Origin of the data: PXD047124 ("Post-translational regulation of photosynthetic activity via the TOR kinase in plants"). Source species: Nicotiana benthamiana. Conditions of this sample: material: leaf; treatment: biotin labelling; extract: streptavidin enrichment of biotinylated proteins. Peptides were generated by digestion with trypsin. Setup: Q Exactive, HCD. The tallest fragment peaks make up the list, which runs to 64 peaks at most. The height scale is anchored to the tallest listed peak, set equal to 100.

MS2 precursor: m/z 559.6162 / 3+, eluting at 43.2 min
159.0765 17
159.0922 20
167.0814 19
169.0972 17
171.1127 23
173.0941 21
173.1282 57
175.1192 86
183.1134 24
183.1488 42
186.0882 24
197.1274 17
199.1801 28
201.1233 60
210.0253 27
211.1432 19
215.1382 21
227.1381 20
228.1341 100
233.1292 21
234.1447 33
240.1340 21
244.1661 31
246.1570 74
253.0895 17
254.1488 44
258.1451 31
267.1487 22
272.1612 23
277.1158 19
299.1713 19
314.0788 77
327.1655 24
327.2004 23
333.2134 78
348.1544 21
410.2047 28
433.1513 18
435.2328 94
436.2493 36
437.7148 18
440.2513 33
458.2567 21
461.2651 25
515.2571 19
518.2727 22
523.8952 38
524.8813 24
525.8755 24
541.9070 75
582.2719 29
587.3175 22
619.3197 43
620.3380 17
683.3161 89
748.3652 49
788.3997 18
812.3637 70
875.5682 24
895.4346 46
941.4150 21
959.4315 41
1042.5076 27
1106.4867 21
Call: ISAVSIFFETM(+15.99)PYR 0.99
PTMs: oxidation on M11; Elemental formula: C78H117N17O22S; Monoisotopic mass: 1675.8280 Da; Intensity explained: 43%; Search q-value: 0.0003; Neutral mass: 1675.827 Da
Peak labels: 173.1282: a2; 175.1192: y1; 183.1134: b2-H2O; 201.1233: b2; 240.1340: int SAV-H2O; 244.1661: a3; 254.1488: b3-H2O; 258.1451: int SAV; 272.1612: b3; 435.2328: y3; 440.2513: b5-H2O; 458.2567: b5; 518.2727: y4-CH4SO; 582.2719: y4; 619.3197: y5-CH4SO; 683.3161: y5; 748.3652: y6-CH4SO; 812.3637: y6; 895.4346: y7-CH4SO; 941.4150: y7-H2O; 959.4315: y7; 1106.4867: y8